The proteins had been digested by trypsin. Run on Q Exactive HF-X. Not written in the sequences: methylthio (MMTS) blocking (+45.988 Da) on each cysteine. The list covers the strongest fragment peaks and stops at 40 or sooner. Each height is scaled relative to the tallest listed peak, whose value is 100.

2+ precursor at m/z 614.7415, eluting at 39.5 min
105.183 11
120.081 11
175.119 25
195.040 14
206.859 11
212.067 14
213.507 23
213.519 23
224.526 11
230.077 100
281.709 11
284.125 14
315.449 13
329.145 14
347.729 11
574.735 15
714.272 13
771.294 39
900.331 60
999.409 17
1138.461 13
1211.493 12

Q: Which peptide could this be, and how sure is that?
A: DNVEGFNCER, probability 99%

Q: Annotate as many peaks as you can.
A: immonium F (120.081); y1 (175.119); b2-H2O (212.067); b2 (230.077); b3 (329.145); y5 (714.272); y6 (771.294); y7 (900.331); y8 (999.409)